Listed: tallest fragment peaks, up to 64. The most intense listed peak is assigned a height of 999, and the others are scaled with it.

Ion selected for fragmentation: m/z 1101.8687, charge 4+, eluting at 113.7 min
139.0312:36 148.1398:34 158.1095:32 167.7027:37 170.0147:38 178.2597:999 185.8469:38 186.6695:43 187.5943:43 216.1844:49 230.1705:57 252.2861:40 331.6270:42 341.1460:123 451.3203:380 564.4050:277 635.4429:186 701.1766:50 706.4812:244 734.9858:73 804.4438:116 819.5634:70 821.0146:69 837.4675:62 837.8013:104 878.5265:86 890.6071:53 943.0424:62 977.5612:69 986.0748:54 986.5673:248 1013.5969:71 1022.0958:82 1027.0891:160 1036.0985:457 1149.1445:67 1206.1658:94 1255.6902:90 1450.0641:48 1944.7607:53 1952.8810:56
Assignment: [+304.2071]-K[+304.2071]K[+304.2071]EAVGDDESVPENVLNFDDLTADALAALK[+304.2071]
Assignment confidence: confident, 99%
Also possible: none close
Monoisotopic mass: 4403.4218 Da
Explained intensity: 62%
Source protein: Serine--tRNA ligase, cytoplasmic (Sars1, P26638)
Position in protein: 70-99
Neutral mass: 4403.446 Da
Order not fixed by the main ion series: K1-V5, G6-D7, P12-E13, L16-D24
Peak annotations: 1036.0985 [b11^2], 451.3203 [y1], 564.4050 [y2], 986.5673 [b10^2], 706.4812 [y4], 635.4429 [y3], 1027.0891 [b11-H2O^2], 341.1460 [int PEN], 804.4438 [b14^3], 837.8013 [b15^3 13C], 1206.1658 [b14^2], 1255.6902 [b15^2], 878.5265 [b8^2], 734.9858 [b5^2], 819.5634 [y5], 821.0146 [b7^2], 977.5612 [b10-H2O^2], 1149.1445 [b13^2], 837.4675 [b15^3], 943.0424 [b9^2], 890.6071 [y6]

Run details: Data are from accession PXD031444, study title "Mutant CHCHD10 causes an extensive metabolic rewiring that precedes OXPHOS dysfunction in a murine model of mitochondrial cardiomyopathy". Taxonomy: Mus musculus. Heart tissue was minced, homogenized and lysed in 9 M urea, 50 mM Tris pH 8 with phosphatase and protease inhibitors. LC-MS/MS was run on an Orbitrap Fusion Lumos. Experimental condition: material: heart. Cleavage enzyme: trypsin. MS instrument: Orbitrap Fusion Lumos | fragmentation: HCD.